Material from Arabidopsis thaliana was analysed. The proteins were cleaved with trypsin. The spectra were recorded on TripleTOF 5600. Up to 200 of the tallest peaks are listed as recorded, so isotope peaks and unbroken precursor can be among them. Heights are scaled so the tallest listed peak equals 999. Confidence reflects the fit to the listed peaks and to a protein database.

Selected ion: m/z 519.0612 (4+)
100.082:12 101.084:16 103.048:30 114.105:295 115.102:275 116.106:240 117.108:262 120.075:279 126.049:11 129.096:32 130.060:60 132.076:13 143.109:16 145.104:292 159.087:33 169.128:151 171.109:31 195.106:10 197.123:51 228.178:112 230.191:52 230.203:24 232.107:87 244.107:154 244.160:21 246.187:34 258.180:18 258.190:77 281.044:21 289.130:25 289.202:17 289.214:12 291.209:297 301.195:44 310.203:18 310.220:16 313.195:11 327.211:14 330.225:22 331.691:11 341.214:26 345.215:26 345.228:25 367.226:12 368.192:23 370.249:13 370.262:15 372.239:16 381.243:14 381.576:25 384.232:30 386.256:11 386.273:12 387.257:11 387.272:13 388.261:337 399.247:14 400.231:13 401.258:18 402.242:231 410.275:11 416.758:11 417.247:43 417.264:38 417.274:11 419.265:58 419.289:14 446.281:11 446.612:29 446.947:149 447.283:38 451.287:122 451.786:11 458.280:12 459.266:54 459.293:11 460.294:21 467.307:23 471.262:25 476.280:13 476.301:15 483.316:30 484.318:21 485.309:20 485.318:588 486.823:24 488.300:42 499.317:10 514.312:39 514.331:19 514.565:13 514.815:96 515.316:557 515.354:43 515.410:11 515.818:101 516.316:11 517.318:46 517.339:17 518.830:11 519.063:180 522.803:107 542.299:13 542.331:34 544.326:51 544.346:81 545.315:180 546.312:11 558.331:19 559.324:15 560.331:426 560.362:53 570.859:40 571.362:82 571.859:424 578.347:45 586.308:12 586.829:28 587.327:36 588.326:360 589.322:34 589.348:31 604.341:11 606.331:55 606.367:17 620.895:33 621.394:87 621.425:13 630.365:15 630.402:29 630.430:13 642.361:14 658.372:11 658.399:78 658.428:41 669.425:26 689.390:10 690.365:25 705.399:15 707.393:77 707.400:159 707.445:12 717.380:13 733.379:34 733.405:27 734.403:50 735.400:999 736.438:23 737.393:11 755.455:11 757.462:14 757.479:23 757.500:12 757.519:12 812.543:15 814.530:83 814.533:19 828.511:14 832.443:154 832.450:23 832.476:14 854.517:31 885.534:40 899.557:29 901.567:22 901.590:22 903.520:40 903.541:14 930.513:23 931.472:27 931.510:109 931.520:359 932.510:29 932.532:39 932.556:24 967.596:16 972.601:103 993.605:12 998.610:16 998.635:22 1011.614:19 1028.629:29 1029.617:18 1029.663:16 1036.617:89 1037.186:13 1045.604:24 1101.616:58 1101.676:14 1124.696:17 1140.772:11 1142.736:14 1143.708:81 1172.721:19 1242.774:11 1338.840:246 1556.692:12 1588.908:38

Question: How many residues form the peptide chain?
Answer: Number of residues: 16.

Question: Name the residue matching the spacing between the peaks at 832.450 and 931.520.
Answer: Subtraction gives 99.070, which matches the residue mass of valine (V) (99.068).

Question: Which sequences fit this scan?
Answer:
1) [+144.1021]-ISGWFPVLGASGK[+144.1021]PPK[+144.1021] - 99%

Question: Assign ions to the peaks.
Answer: reporter ion at 114.105 | reporter ion at 115.102 | reporter ion at 116.106 | reporter ion at 117.108 | int(GW) at 244.107 | b1 at 258.190 | y1 at 291.209 | y6+++ at 301.195 | b2-H2O at 327.211 | int(GK[+144.1021]) at 330.225 | b2 at 345.228 | y9+++ at 381.576 | b3-H2O at 384.232 | y2 at 388.261 | b3 at 402.242 | y11+++ at 446.947 | y11+++ isotope at 447.283 | y6++ at 451.287 | y6++ isotope at 451.786 | y3-H2O at 467.307 | y3 at 485.318 | int(SGK[+144.1021]P) at 514.312 | p-H2O++++ at 514.565 | p-NH3++++ at 514.815 | y8++ at 515.316 | y8++ isotope at 515.818 | y8++ 2nd isotope at 516.316 | p++++ at 519.063 | a4 at 560.331 | y9++ at 571.859 | b4 at 588.326 | y10++ at 621.394 | a5 at 707.400 | b5-H2O at 717.380 | b5 at 735.400 | y4 at 757.519 | y5 at 814.530 | b6 at 832.450 | y6 at 901.567 | a7 at 903.520 | b7 at 931.520 | y7 at 972.601 | y8-H2O at 1011.614 | y8 at 1029.617 | b9 at 1101.616 | y9-H2O at 1124.696 | y11 at 1338.840 | b13 at 1588.908